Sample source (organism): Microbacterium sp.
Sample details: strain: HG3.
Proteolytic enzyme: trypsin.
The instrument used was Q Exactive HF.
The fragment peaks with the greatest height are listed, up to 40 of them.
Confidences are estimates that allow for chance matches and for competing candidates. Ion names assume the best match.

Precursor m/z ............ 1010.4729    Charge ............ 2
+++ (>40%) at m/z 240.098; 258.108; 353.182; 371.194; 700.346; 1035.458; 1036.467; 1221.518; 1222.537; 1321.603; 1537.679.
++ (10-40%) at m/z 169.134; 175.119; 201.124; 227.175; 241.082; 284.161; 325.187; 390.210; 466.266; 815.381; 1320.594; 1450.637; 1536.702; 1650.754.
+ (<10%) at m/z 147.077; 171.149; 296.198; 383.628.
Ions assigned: 175.119 -> y1 | 201.124 -> int LS | 227.175 -> int LL | 240.098 -> b2-H2O | 241.082 -> b2-NH3 | 258.108 -> b2 | 353.182 -> b3-H2O | 371.194 -> b3 | 390.210 -> y4 | 466.266 -> b4-H2O | 700.346 -> b6 | 815.381 -> y7 | 1035.458 -> y9 | 1036.467 -> y9 13C | 1221.518 -> y10 | 1320.594 -> b11 | 1536.702 -> y13
Top hit: EQLLSEVWGYDYFGGTR, 99%
Mods: none | Theoretical neutral mass: 2018.9374 Da | Precursor mass error: -3.0 ppm | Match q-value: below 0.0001